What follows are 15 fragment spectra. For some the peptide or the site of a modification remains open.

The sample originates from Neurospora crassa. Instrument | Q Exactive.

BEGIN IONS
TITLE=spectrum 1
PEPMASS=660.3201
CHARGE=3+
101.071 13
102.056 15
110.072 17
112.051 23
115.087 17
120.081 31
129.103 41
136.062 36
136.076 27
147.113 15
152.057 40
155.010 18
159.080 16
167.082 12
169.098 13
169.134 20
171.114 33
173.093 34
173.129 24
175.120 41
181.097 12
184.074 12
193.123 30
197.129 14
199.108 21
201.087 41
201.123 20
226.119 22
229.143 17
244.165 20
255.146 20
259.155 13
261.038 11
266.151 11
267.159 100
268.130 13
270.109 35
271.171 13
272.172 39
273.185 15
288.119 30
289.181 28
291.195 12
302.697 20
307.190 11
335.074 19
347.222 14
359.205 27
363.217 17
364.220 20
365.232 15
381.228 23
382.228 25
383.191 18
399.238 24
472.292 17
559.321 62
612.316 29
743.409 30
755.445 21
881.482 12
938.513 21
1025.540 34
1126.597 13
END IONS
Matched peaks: 175.12 (y1); 272.17 (y2); 359.21 (y3); 472.29 (y4); 559.32 (y5); 755.45 (y7); 201.09 (b2); 288.12 (b3); 255.15 (y2-NH3); 881.48 (y9-H3PO4); 938.51 (y10-H3PO4); 1025.54 (y11-H3PO4); 1126.60 (y12-H3PO4); 270.11 (b3-H2O); 383.19 (b4-H2O); 173.09 (a2); 102.06 (imm E)
Hits:
  AESLLGSPTSGGS[Phospho]PVSLSPR: 0.98

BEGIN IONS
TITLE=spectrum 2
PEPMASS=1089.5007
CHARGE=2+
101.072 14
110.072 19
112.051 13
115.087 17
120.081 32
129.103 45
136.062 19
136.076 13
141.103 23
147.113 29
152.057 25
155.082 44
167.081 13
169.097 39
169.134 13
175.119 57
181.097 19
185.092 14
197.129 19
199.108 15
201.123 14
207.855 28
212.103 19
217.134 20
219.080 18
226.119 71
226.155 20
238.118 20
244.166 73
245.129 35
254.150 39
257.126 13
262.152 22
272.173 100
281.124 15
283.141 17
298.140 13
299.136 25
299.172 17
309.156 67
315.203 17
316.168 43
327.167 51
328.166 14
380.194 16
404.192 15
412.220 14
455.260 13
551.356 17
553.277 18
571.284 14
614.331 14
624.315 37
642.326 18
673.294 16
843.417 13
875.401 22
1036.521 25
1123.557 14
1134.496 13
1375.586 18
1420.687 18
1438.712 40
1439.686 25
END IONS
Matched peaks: nothing assigned
Hits: no reliable match

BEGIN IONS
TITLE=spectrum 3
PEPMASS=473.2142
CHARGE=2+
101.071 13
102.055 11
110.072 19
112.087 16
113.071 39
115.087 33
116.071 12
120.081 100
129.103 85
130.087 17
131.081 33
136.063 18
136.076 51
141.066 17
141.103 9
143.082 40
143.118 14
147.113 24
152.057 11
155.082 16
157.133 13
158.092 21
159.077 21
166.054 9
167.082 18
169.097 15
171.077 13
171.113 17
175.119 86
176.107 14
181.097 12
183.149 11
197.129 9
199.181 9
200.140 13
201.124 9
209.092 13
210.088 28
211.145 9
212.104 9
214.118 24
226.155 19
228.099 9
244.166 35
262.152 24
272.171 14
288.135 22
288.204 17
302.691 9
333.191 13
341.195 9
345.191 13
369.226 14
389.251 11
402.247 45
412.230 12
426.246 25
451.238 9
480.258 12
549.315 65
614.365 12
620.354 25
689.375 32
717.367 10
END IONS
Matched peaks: 175.12 (y1); 288.20 (y2); 402.25 (y3); 549.32 (y4); 620.35 (y5); 159.08 (b2); 158.09 (y1-NH3); 689.38 (y6-H3PO4); 345.19 (y6-H3PO4^2); 141.07 (b2-H2O); 228.10 (b3-H3PO4); 131.08 (a2); 112.09 (imm R-NH3); 120.08 (imm F)
Hits:
  ASS[Phospho]AFNIR: 0.95

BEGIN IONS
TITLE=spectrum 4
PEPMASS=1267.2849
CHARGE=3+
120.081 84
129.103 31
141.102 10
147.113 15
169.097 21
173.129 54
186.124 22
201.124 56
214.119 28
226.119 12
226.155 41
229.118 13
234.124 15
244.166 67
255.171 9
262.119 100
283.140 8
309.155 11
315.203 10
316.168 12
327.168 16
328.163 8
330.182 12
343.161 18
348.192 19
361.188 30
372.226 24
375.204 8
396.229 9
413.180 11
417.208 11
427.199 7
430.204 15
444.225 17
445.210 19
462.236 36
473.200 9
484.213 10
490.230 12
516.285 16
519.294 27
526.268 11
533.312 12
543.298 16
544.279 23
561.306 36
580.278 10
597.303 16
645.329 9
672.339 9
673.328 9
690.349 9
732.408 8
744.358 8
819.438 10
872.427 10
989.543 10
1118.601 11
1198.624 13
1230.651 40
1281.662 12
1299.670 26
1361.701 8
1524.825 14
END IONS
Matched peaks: nothing assigned
Hits: no peptide assigned

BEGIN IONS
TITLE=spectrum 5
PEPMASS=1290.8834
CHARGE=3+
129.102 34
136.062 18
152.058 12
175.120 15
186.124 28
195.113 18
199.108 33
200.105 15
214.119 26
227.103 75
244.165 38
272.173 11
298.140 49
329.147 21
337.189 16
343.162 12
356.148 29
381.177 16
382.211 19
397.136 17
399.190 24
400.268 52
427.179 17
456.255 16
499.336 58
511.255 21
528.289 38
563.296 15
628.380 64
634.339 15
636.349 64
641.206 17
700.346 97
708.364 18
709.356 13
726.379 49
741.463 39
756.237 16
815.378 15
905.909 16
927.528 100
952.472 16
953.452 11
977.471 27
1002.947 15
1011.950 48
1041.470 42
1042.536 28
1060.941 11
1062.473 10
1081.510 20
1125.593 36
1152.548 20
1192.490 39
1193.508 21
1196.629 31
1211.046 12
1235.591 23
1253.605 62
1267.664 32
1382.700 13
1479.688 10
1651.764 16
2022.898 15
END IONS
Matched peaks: 244.17 (y2); 400.27 (y3); 499.34 (y4); 628.38 (y5); 741.46 (y6); 927.53 (y8); 1042.54 (y9); 528.29 (b5); 726.38 (b7); 952.47 (b9); 1081.51 (b10); 1152.55 (b11); 1253.61 (b12); 1479.69 (b14); 1651.76 (b16); 129.10 (y1-H2O); 1125.59 (y10-H3PO4); 563.30 (y10-H3PO4^2); 1196.63 (y11-H3PO4); 1267.66 (y12-H3PO4); 634.34 (y12-H3PO4^2); 1382.70 (y13-H3PO4); 1060.94 (y19-H3PO4^2); 382.21 (b4-NH3); 511.26 (b5-NH3); 708.36 (b7-H2O); 709.36 (b7-NH3); 1235.59 (b12-H2O); 199.11 (int PT); 200.11 (int AQ); 227.10 (int EP); 298.14 (int PEA); 329.15 (int AQE); 356.15 (int PEE); 399.19 (int EATP); 427.18 (int PEEA)
Hits:
  KAAQEPTPEEATPEATPDS[Phospho]DEDDAAT[Phospho]DGEIEVRPK picked at isotope +1: 0.90
  KAAQEPTPEEATPEAT[Phospho]PDSDEDDAAT[Phospho]DGEIEVRPK picked at isotope +1: 0.05
The doubt is over which residue is modified.

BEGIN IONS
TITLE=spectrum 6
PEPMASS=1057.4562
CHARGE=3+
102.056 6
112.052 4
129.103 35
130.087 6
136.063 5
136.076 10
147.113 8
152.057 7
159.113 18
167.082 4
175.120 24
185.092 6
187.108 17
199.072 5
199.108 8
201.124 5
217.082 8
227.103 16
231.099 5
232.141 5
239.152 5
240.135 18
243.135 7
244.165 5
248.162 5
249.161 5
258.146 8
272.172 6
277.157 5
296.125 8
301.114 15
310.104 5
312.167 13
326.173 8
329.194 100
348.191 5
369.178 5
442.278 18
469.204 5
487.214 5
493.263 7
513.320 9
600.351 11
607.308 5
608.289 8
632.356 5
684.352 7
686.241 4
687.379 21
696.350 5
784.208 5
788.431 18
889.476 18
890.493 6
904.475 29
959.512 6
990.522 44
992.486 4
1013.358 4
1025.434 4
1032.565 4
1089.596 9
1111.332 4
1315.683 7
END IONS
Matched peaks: 175.12 (y1); 232.14 (y2); 329.19 (y3); 442.28 (y4); 513.32 (y5); 600.35 (y6); 687.38 (y7); 788.43 (y8); 889.48 (y9); 990.52 (y10); 1089.60 (y11); 1315.68 (y13); 187.11 (b2); 258.15 (b3); 487.21 (b5); 312.17 (y3-NH3); 240.14 (b3-H2O); 469.20 (b5-H2O); 159.11 (a2); 199.11 (int PE-CO); 201.12 (int VT); 227.10 (int PE); 301.11 (int AND); 326.17 (int PEV); 102.06 (imm E); 136.08 (imm Y); 890.49 (y9+i)
Hits:
  SVANDLNGNDAVS[Phospho]YSTS[Phospho]PEVTTTSSALPGR: 0.35
  SVANDLNGNDAVSYS[Phospho]TS[Phospho]PEVTTTSSALPGR: 0.25
  SVANDLNGNDAVSYST[Phospho]S[Phospho]PEVTTTSSALPGR: 0.15
  SVANDLNGNDAVS[Phospho]YS[Phospho]TSPEVTTTSSALPGR: 0.05
The doubt is over which residue is modified.

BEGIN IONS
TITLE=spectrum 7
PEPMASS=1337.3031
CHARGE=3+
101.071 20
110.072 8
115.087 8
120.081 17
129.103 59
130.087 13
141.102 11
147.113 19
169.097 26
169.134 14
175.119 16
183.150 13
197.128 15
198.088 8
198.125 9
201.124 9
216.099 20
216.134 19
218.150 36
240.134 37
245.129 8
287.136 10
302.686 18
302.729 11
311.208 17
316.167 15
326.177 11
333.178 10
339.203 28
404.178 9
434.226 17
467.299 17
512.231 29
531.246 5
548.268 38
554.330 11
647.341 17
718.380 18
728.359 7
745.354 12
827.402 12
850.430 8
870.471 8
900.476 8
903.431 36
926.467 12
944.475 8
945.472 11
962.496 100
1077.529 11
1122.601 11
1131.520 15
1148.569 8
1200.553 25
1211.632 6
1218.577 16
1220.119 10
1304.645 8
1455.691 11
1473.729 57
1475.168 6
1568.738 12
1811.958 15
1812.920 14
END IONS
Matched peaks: nothing assigned
Hits: unknown

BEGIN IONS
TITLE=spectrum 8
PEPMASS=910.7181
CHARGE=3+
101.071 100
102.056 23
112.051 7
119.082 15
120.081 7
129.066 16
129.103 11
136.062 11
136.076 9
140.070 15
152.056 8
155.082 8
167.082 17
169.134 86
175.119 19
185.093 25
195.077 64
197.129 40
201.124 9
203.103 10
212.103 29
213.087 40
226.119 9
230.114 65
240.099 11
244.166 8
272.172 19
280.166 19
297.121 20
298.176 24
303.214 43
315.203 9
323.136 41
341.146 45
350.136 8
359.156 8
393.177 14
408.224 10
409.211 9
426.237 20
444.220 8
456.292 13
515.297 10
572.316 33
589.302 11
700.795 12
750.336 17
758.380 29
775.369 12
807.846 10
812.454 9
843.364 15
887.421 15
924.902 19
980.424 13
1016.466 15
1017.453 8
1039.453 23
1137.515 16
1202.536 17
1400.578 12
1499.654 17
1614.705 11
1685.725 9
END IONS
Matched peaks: 303.21 (y2); 515.30 (y4); 572.32 (y5); 758.38 (y7); 887.42 (y8); 444.22 (y8^2); 1016.47 (y9); 1202.54 (y11); 359.16 (b3); 129.10 (y1-H2O); 1400.58 (y13-H3PO4); 700.80 (y13-H3PO4^2); 1499.65 (y14-H3PO4); 750.34 (y14-H3PO4^2); 1614.71 (y15-H3PO4); 807.85 (y15-H3PO4^2); 1685.73 (y16-H3PO4); 843.36 (y16-H3PO4^2); 924.90 (y17-H3PO4^2); 1039.45 (y19-H3PO4^2); 1137.52 (y21-H3PO4^2); 213.09 (b2-H2O); 341.15 (b3-H2O); 102.06 (a1); 203.10 (a2); 280.17 (int PVT-H2O); 298.18 (int PVT); 350.14 (int YAD); 393.18 (int TQY); 426.24 (int TQPV); 589.30 (int PVTQY); 101.07 (imm Q); 136.08 (imm Y); 1017.45 (y9+i)
Hits:
  ETQPVTQYADVS[Phospho]EGEEEGEGPDRK: 0.99

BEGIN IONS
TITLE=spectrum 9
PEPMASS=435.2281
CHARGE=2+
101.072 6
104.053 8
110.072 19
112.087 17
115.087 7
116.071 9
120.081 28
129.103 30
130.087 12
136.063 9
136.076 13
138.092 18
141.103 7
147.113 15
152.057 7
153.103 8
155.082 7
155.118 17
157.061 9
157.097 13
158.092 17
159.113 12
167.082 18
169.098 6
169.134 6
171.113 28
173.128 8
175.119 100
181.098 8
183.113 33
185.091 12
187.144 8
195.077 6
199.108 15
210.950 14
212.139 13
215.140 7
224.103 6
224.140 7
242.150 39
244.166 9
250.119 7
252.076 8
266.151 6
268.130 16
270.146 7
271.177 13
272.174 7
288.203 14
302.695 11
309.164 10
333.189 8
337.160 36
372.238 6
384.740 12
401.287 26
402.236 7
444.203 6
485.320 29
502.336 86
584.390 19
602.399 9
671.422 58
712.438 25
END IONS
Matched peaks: 175.12 (y1); 288.20 (y2); 401.29 (y3); 502.34 (y4); 158.09 (y1-NH3); 271.18 (y2-NH3); 485.32 (y4-NH3); 157.06 (b2-H3PO4); 270.15 (b3-H3PO4); 112.09 (imm R-NH3)
Hits:
  SS[Phospho]ITLIR: 0.55
  S[Phospho]SITLIR: 0.40
The doubt is over which residue is modified.

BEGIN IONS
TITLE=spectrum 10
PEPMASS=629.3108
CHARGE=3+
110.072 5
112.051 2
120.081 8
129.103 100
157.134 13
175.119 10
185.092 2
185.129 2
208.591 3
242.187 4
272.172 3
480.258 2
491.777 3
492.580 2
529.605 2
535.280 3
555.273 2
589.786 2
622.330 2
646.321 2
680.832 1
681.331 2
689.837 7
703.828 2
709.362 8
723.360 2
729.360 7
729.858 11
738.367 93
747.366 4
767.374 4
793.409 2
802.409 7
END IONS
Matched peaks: 175.12 (y1); 480.26 (y4); 622.33 (y6); 709.36 (y7); 555.27 (y10^2); 185.13 (b2); 703.83 (b13^2); 747.37 (b14^2); 589.79 (y11-H3PO4^2); 646.32 (y12-H3PO4^2); 689.84 (y13-H3PO4^2); 802.41 (y15-H3PO4^2); 157.13 (a2); 185.09 (int PS); 242.19 (int LK); 120.08 (imm F)
Hits:
  ALKPSLS[Phospho]REDSAASFAR: 0.95

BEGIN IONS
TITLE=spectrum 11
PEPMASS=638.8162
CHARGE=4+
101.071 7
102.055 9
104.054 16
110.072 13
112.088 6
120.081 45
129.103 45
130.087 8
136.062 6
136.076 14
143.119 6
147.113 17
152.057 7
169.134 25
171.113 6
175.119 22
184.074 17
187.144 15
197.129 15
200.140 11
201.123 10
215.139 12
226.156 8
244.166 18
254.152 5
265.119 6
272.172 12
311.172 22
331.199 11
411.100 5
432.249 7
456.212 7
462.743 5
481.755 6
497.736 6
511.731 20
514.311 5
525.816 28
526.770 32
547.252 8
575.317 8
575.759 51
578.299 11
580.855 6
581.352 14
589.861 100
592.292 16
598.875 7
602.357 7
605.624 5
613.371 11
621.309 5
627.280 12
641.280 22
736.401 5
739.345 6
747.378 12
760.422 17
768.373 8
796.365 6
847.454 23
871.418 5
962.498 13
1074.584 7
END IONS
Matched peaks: nothing assigned
Hits: none found

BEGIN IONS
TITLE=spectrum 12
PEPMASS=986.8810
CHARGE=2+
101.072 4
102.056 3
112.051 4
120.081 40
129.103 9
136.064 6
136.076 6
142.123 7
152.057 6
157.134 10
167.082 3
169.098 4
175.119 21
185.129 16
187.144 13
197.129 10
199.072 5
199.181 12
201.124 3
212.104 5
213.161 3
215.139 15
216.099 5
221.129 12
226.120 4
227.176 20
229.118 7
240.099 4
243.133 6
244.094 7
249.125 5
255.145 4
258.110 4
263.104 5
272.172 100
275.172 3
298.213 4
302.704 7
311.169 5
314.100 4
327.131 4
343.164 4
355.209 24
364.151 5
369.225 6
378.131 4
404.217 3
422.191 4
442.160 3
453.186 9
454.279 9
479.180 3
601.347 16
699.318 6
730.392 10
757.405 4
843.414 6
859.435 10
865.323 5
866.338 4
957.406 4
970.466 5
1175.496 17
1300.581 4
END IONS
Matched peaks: 175.12 (y1); 272.17 (y2); 453.19 (y3); 699.32 (y5); 957.41 (y7); 215.14 (b2); 255.15 (y2-NH3); 355.21 (y3-H3PO4); 454.28 (y4-H3PO4); 601.35 (y5-H3PO4); 730.39 (y6-H3PO4); 859.44 (y7-H3PO4); 197.13 (b2-H2O); 187.14 (a2); 221.13 (int TF-CO); 240.10 (int EQ-H2O); 249.13 (int TF); 258.11 (int EQ); 263.10 (int FD); 364.15 (int TFD); 378.13 (int FDD); 479.18 (int TFDD); 101.07 (imm Q); 102.06 (imm E); 120.08 (imm F)
Hits:
  ITFDDS[Phospho]EQEEFVT[Phospho]PR: 0.95

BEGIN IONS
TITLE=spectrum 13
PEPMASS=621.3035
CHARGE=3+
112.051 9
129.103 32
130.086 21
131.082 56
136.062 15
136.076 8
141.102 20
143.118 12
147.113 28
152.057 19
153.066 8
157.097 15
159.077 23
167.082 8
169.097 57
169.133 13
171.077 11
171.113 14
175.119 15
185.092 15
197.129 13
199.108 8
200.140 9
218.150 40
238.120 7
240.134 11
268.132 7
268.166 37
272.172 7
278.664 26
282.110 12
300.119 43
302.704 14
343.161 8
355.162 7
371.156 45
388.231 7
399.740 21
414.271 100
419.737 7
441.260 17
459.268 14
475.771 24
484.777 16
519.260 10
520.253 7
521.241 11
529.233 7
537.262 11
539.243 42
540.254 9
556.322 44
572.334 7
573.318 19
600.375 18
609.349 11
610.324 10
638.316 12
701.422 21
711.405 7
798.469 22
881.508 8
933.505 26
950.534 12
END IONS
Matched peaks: 147.11 (y1); 218.15 (y2); 414.27 (y4); 600.38 (y6); 701.42 (y7); 798.47 (y8); 399.74 (y8^2); 159.08 (b2); 343.16 (b4); 529.23 (b6); 129.10 (y1-H2O); 130.09 (y1-NH3); 200.14 (y2-H2O); 881.51 (y9-H3PO4); 441.26 (y9-H3PO4^2); 484.78 (y10-H3PO4^2); 238.12 (b3-H2O); 131.08 (a2); 240.13 (int APA); 268.17 (int PAV); 282.11 (int PSD-H2O); 300.12 (int PSD); 355.16 (int DAPA); 371.16 (int APSD); 539.24 (int PSDAPA); 540.25 (int PSDAPA+i)
Hits:
  SAPSDAPAVST[Phospho]PTSVPVAK: 0.85
  SAPSDAPAVS[Phospho]TPTSVPVAK: 0.15
The doubt is over which residue is modified.

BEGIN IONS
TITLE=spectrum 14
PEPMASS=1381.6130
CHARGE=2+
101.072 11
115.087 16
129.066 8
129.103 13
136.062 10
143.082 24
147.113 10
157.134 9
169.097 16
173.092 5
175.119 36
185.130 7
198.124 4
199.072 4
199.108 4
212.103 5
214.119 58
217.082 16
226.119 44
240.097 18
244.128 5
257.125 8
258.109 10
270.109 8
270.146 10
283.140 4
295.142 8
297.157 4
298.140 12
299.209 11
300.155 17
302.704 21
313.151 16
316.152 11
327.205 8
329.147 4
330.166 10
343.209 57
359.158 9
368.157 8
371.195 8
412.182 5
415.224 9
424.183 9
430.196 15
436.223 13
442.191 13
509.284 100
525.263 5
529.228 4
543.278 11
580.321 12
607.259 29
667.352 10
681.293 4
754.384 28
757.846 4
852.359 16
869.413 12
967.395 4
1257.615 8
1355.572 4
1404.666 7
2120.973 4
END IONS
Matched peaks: 175.12 (y1); 343.21 (y3); 607.26 (y5); 852.36 (y8); 967.40 (y9); 143.08 (b2); 214.12 (b3); 327.21 (b4); 543.28 (b6); 509.28 (y5-H3PO4); 580.32 (y6-H3PO4); 667.35 (y7-H3PO4); 754.38 (y8-H3PO4); 869.41 (y9-H3PO4); 1257.62 (y13-H3PO4); 1404.67 (y14-H3PO4); 2120.97 (y21-H3PO4); 525.26 (b6-H2O); 115.09 (a2); 299.21 (a4); 157.13 (int AL-CO); 169.10 (int AP); 185.13 (int AL); 198.12 (int PQ-CO); 199.07 (int DT-H2O); 199.11 (int TP); 217.08 (int DT); 226.12 (int PQ); 295.14 (int PQS-H2O); 298.14 (int LDS-H2O); 300.16 (int ALD); 313.15 (int PQS); 316.15 (int LDS); 330.17 (int LDT); 371.20 (int AALD); 442.19 (int DTPQ); 529.23 (int PQSES); 101.07 (imm Q)
Hits:
  AAALDTPQSESSTFSSTLDSSAPS[Phospho]PAR picked at isotope +1: 0.99

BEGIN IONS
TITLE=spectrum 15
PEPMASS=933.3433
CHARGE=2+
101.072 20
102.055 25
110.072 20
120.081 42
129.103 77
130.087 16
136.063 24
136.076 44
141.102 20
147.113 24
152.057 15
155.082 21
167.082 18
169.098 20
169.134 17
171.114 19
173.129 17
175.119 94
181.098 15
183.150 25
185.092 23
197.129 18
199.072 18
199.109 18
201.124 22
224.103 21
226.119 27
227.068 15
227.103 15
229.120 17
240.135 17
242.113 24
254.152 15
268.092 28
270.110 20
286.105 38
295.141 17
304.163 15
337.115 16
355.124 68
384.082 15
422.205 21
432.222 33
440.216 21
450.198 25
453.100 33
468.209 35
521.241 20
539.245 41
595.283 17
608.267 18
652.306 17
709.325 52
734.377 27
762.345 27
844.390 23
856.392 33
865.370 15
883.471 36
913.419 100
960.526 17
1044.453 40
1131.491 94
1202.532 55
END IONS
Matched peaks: 175.12 (y1); 304.16 (y2); 432.22 (y4); 595.28 (y5); 652.31 (y6); 709.33 (y7); 856.39 (y8); 913.42 (y9); 1044.45 (y10); 1131.49 (y11); 1202.53 (y12); 384.08 (b3); 286.11 (b3-H3PO4); 453.10 (b4-H3PO4); 102.06 (imm E); 120.08 (imm F); 136.08 (imm Y)
Hits:
  S[Phospho]SES[Phospho]LASMGFGGYGAER: 0.50
  SS[Phospho]ES[Phospho]LASMGFGGYGAER: 0.45
The doubt is over which residue is modified.